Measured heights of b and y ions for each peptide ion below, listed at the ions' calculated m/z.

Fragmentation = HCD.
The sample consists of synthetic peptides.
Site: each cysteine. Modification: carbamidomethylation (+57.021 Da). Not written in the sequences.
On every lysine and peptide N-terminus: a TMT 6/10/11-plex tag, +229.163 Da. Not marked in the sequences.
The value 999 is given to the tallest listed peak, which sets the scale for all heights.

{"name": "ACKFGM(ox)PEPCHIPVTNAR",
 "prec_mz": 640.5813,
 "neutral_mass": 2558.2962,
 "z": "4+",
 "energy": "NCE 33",
 "masses": [175.119, 329.188, 409.752, 454.259, 461.247, 511.797, 560.315, 582.801, 585.314, 597.291, 634.986, 657.368, 698.362, 746.888, 770.452, 826.904, 895.433, 907.511, 1164.594],
 "heights": [20, 70, 20, 10, 30, 60, 20, 40, 250, 220, 80, 999, 280, 10, 60, 220, 40, 20, 20],
 "label": ["y1", "y6++", "b3++", "y8++", "y4", "b5++", "y5", "y10++", "b6++", "b11+++", "b12+++", "y6", "b8++", "b9++", "y7", "b10++", "b11++", "y8", "y10"]}

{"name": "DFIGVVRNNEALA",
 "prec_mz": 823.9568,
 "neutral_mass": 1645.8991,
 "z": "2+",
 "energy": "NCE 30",
 "masses": [203.139, 345.197, 492.266, 493.275, 508.808, 565.830, 605.350, 622.851, 662.371, 687.372, 722.891, 761.440, 779.433, 787.406, 860.508, 886.474, 985.543, 1016.609, 1042.564, 1155.648, 1302.716, 1373.737, 1444.775],
 "heights": [70, 539, 290, 40, 120, 70, 290, 90, 110, 639, 839, 240, 999, 80, 190, 90, 40, 20, 270, 120, 240, 10, 20],
 "label": ["y2", "b1", "b2", "y9++", "b7++", "b8++", "b3", "b9++", "b4", "b10++", "b11++", "b5", "b12++", "y7", "b6", "y8", "y9", "b7", "y10", "y11", "y12", "b10", "b11"]}

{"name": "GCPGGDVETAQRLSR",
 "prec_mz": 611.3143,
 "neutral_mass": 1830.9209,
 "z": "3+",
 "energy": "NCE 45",
 "masses": [175.119, 262.151, 266.172, 287.192, 365.720, 375.235, 416.243, 447.222, 480.765, 530.299, 544.275, 601.297, 616.323, 644.834, 658.318, 693.360, 729.354, 730.432, 773.345, 829.412, 831.480, 872.413, 960.522, 1001.456, 1059.591, 1231.639, 1288.660, 1385.713],
 "heights": [420, 110, 10, 220, 40, 150, 170, 939, 30, 250, 20, 100, 10, 30, 140, 120, 20, 20, 999, 20, 30, 80, 20, 50, 20, 10, 10, 10],
 "label": ["y1", "y2", "y4++", "b1", "y6++", "y3", "y7++", "b2", "y8++", "y9++", "b3", "b4", "y11++", "y12++", "b5", "y13++", "b12++", "y6", "b6", "b14++", "y7", "b7", "y8", "b8", "y9", "y11", "y12", "y13"]}

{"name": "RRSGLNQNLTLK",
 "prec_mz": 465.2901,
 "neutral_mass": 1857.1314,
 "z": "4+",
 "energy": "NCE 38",
 "masses": [245.184, 305.189, 347.875, 376.276, 385.890, 400.259, 457.280, 489.360, 521.309, 530.322, 578.331, 590.407, 634.873, 703.492],
 "heights": [30, 40, 170, 869, 290, 30, 270, 719, 400, 30, 999, 519, 60, 40],
 "label": ["y2++", "b6+++", "b7+++", "y1", "b8+++", "b5++", "b6++", "y2", "b7++", "y7++", "b8++", "y3", "b9++", "y4"]}

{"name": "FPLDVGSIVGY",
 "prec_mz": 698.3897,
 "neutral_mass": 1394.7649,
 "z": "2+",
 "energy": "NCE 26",
 "masses": [182.081, 239.103, 338.171, 377.239, 451.255, 587.375, 702.402, 801.471, 858.492, 945.524, 1058.608, 1157.677, 1214.698],
 "heights": [169, 156, 246, 52, 13, 39, 311, 169, 169, 999, 895, 169, 91],
 "label": ["y1", "y2", "y3", "b1", "y4", "b3", "b4", "b5", "b6", "b7", "b8", "b9", "b10"]}

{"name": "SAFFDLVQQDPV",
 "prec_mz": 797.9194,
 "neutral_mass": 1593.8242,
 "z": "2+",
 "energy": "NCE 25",
 "masses": [215.139, 330.166, 388.239, 458.225, 535.308, 586.283, 682.376, 797.403, 910.487, 1009.556, 1137.614, 1265.673, 1380.700],
 "heights": [999, 190, 20, 50, 30, 70, 40, 140, 280, 500, 170, 140, 529],
 "label": ["y2", "y3", "b2", "y4", "b3", "y5", "b4", "b5", "b6", "b7", "b8", "b9", "b10"]}

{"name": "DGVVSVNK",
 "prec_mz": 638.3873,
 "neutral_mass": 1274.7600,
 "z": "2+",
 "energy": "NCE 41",
 "masses": [345.197, 376.276, 402.219, 490.319, 501.287, 589.387, 600.355, 676.419, 687.387, 775.488, 786.456, 900.499, 931.577],
 "heights": [719, 699, 579, 579, 999, 280, 729, 539, 619, 400, 120, 240, 370],
 "label": ["b1", "y1", "b2", "y2", "b3", "y3", "b4", "y4", "b5", "y5", "b6", "b7", "y7"]}

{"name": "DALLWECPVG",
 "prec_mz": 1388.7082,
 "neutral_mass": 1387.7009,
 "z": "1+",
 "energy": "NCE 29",
 "masses": [272.160, 345.197, 416.234, 432.191, 529.318, 642.402, 747.313, 828.482, 860.397, 957.524, 1117.555, 1214.608, 1313.676],
 "heights": [50, 110, 140, 110, 539, 999, 20, 519, 20, 879, 859, 30, 200],
 "label": ["y3", "b1", "b2", "y4", "b3", "b4", "y6", "b5", "y7", "b6", "b7", "b8", "b9"]}

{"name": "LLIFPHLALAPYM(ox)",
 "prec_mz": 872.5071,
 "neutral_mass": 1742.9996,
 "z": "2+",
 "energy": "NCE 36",
 "masses": [166.053, 329.117, 343.254, 426.169, 456.338, 475.805, 497.206, 532.347, 567.865, 569.422, 624.408, 659.926, 716.491, 813.544, 950.602, 1063.687, 1134.724, 1247.808],
 "heights": [200, 240, 90, 549, 290, 999, 120, 460, 639, 490, 90, 40, 899, 50, 170, 70, 80, 50],
 "label": ["y1", "y2", "b1", "y3", "b2", "b6++", "y4", "b7++", "b8++", "b3", "b9++", "b10++", "b4", "b5", "b6", "b7", "b8", "b9"]}

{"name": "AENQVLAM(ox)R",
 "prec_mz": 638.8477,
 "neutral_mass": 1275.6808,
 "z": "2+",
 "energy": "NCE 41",
 "masses": [175.119, 301.207, 430.250, 544.293, 672.351, 771.420, 884.504, 955.541],
 "heights": [539, 230, 280, 260, 999, 729, 340, 190],
 "label": ["y1", "b1", "b2", "b3", "b4", "b5", "b6", "b7"]}